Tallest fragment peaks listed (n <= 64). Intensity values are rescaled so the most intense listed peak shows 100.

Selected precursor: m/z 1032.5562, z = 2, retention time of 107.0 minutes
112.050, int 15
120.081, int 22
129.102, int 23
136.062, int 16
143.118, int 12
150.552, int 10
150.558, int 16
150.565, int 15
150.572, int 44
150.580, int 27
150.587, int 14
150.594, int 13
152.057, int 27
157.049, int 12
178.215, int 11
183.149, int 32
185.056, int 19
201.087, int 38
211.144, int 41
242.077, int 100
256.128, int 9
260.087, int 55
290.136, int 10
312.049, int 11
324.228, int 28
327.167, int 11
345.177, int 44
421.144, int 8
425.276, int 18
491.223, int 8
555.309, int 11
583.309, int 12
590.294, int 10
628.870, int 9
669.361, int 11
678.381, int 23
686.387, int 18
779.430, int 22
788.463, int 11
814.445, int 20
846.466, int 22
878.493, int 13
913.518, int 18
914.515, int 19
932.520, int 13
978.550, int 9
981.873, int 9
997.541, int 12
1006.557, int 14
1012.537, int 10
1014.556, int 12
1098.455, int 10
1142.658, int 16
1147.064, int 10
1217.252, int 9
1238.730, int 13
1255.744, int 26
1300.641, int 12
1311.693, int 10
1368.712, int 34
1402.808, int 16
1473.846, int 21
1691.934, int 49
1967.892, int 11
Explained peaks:
290.136 → y3
678.381 → y6
779.430 → y7
878.493 → y8
1006.557 → y9
1368.712 → y12
1691.934 → y15
846.466 → y15++
260.087 → b3
583.309 → b6
814.445 → b15++
201.087 → y2-H2O
185.056 → b2-H2O
242.077 → b3-H2O
555.309 → a6
324.228 → IPL internal
425.276 → PLLT internal
491.223 → TNFQ internal
686.387 → PLLTNF internal
120.081 → imm F
Candidates:
1. DSGIPLLTNFQVTKLFAEA: very high, 99%
Modifications: none | Theoretical neutral mass: 2063.0939 Da | Error: +1.9 ppm | Bonds covered: 10 of 18 | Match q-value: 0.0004 | Source protein: Carbamoyl-phosphate synthase [ammonia], mitochondrial (CPS1, P31327) | Neutral mass: 2063.098 Da

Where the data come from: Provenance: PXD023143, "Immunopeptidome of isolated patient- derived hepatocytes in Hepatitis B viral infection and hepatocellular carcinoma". Source species: Homo sapiens. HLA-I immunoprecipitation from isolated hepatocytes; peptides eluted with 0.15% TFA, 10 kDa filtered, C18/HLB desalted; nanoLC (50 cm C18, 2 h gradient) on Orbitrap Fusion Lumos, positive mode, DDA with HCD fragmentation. Sample conditions: extract: HLA-I bound peptides (immunoprecipitation). Protease treatment was omitted before the peptides were measured. Instrument and fragmentation method: Orbitrap Fusion Lumos, HCD.